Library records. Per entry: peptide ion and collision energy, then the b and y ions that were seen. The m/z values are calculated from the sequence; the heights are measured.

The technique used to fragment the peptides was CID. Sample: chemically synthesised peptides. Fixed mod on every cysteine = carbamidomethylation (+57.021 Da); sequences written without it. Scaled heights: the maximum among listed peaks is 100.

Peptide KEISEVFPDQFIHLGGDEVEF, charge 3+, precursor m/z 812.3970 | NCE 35
295.129	3	y2
587.304	2	b5
631.806	1	y11++
660.827	3	b11++
686.372	4	b6
717.369	4	b12++
752.310	1	y7
785.899	2	b13++
801.875	5	y14++
833.440	7	b7
842.441	3	b14++
870.951	5	b15++
875.410	4	y15++
899.462	3	b16++
956.976	8	b17++
1002.453	3	y9
1021.497	42	b18++
1071.031	100	b19++
1115.537	2	y10
1135.552	95	b20++

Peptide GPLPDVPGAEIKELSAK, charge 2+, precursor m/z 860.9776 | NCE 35
418.266	2	y4
480.245	3	b5
547.309	1	y5
571.824	5	y11++
579.314	10	b6
621.359	14	y12++
675.404	3	y6
678.872	1	y13++
727.398	100	y14++
783.940	7	y15++
787.925	2	b16++
788.488	3	y7
804.425	2	b9
832.467	4	y16++
917.530	2	y8
1045.589	4	y10
1046.552	2	b11
1142.642	78	y11
1174.647	2	b12
1241.710	11	y12
1303.689	2	b13
1356.737	2	y13
1416.773	3	b14
1453.790	11	y14
1574.842	1	b16

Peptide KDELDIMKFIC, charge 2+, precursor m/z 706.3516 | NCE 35
244.129	8	b2
292.133	16	y2
357.687	3	b6++
373.172	6	b3
423.207	1	b7++
439.201	9	y3
486.256	13	b4
487.255	3	b8++
520.269	21	y8++
560.789	33	b9++
567.296	31	y4
584.791	8	y9++
601.283	46	b5
617.331	100	b10++
642.304	1	y10++
698.336	36	y5
714.367	25	b6
811.420	40	y6
845.407	52	b7
926.447	29	y7
973.502	48	b8
1039.531	13	y8
1120.571	34	b9
1168.574	15	y9
1233.655	66	b10
1283.601	25	y10

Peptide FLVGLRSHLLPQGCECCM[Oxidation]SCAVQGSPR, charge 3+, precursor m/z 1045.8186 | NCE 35
416.225	5	y4
417.250	1	b4
512.309	2	b9++
544.284	11	y5
568.851	3	b10++
634.763	2	y11++
643.352	5	y6
681.406	2	b12++
686.435	3	b6
709.917	1	b13++
714.389	5	y7
773.467	1	b7
789.932	2	b14++
854.454	5	b15++
859.315	1	y14++
874.420	6	y8
887.825	5	y15++
910.526	10	b8
934.469	4	b16++
951.855	3	y16++
961.452	8	y9
1000.381	100	y17++
1014.484	11	b17++
1023.610	21	b9
1056.923	2	y18++
1088.002	1	b18++
1108.487	9	y10
1113.465	3	y19++
1136.694	80	b10
1181.995	3	y20++
1211.533	4	b20++
1225.510	2	y21++
1233.747	2	b11
1247.052	3	b21++
1268.518	4	y11
1296.586	11	b22++
1303.561	2	y22++
1360.103	2	y23++
1360.615	9	b23++
1361.805	8	b12
1388.614	6	y24++
1418.827	2	b13
1428.549	5	y12
1432.642	7	b25++
1438.148	2	y25++
1481.168	2	b26++
1494.690	1	y26++
1557.591	1	y13
1707.900	1	b15
1774.643	3	y15

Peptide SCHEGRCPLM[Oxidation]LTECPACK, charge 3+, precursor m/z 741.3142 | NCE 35
248.070	3	b2
307.143	9	y2
378.181	3	y3
385.129	12	b3
444.166	9	b7++
475.233	27	y4
489.723	6	y8++
492.692	6	b8++
514.171	24	b4
549.234	48	b9++
563.240	6	y9++
571.193	9	b5
619.783	6	y10++
622.752	79	b10++
635.264	33	y5
668.309	12	y11++
679.294	45	b11++
727.294	12	b6
729.818	27	b12++
764.307	24	y6
794.339	24	b13++
826.375	3	y13++
854.885	97	y14++
865.354	58	y7
874.355	30	b14++
887.325	24	b7
919.407	94	y15++
958.400	18	b16++
978.438	42	y8
987.936	100	y16++
1038.415	15	b17++
1097.462	9	b9
1125.474	21	y9

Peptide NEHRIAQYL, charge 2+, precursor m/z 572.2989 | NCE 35
244.093	3	b2
269.130	6	b4++
295.165	17	y2
325.672	4	b5++
361.191	2	b6++
381.152	4	b3
382.227	2	y6++
423.224	13	y3
425.220	62	b7++
450.756	43	y7++
494.261	6	y4
506.752	100	b8++
515.277	87	y8++
537.253	9	b4
607.345	2	y5
650.337	11	b5
721.374	19	b6
763.446	10	y6
849.433	23	b7
900.505	10	y7
1012.496	1	b8

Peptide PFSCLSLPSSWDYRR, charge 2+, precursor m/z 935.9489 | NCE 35
331.220	3	y2
332.160	17	b3
492.191	14	b4
494.283	100	y3
533.757	6	y8++
590.299	6	y9++
605.275	17	b5
609.310	9	y4
633.815	9	y10++
690.357	26	y11++
692.307	20	b6
795.390	6	y5
805.391	40	b7
813.888	43	y13++
848.893	11	b14++
882.422	37	y6
887.422	31	y14++
902.444	11	b8
969.454	6	y7
989.476	9	b9
1066.506	46	y8
1076.508	6	b10
1179.591	11	y9
1262.587	6	b11
1266.623	11	y10
1377.614	63	b12
1379.707	6	y11
1696.779	31	b14

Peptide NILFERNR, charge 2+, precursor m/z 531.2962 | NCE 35
175.119	27	y1
228.134	67	b2
287.656	4	y4++
289.162	38	y2
341.218	69	b3
361.191	27	y5++
387.219	4	b6++
417.733	82	y6++
444.240	4	b7++
445.263	100	y3
474.275	36	y7++
488.287	13	b4
574.306	18	y4
617.329	20	b5
721.374	60	y5
773.430	29	b6
834.458	44	y6
887.473	56	b7

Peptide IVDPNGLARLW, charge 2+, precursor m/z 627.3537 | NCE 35
205.097	7	y1
213.160	14	b2
318.181	8	y2
328.187	44	b3
425.239	1	b4
463.764	86	y8++
468.767	14	b9++
474.282	14	y3
521.277	100	y9++
525.309	45	b10++
539.282	5	b5
545.319	30	y4
570.812	8	y10++
596.304	28	b6
658.404	4	y5
709.388	10	b7
715.425	19	y6
780.425	7	b8
829.468	7	y7
926.521	54	y8
936.526	10	b9
1041.548	50	y9
1049.610	17	b10

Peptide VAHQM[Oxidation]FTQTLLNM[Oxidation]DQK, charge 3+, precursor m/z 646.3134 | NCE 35
275.171	4	y2
326.142	2	y5++
382.684	7	y6++
390.198	7	y3
416.195	3	b7++
439.226	9	y7++
480.224	11	b8++
489.750	10	y8++
530.748	35	b9++
537.234	14	y4
553.779	3	y9++
583.266	5	b5
587.290	98	b10++
604.303	5	y10++
651.277	5	y5
677.837	2	y11++
700.853	9	b12++
730.334	4	b6
764.361	100	y6
774.371	14	b13++
815.384	1	y13++
831.382	9	b7
877.445	15	y7
895.914	35	b15++
959.440	8	b8
978.492	10	y8
1060.488	7	b9
1106.551	1	y9
1173.572	4	b10

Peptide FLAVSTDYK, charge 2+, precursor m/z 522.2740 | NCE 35
261.160	32	b2
310.176	10	y2
332.197	14	b3
431.265	10	b4
613.283	30	y5
712.351	22	y6
734.372	8	b7
783.388	100	y7
896.472	2	y8
897.435	1	b8

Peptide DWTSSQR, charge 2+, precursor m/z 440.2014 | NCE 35
175.119	1	y1
302.114	46	b2
303.178	10	y2
382.688	3	y6++
390.210	7	y3
403.161	14	b3
477.242	28	y4
490.193	1	b4
577.225	1	b5
578.289	100	y5

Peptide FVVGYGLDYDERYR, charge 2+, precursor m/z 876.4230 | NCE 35
338.182	9	y2
346.213	2	b3
494.283	22	y3
508.725	1	y7++
565.267	1	y8++
566.297	4	b5
593.778	1	y9++
623.319	100	b6
675.310	2	y10++
703.820	12	y11++
707.836	1	b12++
736.403	4	b7
738.353	14	y5
753.355	2	y12++
789.367	2	b13++
802.889	2	y13++
851.430	11	b8
901.416	7	y6
1014.493	12	b9
1129.527	8	y8
1186.549	2	y9
1258.563	2	b11
1414.664	5	b12
1577.727	10	b13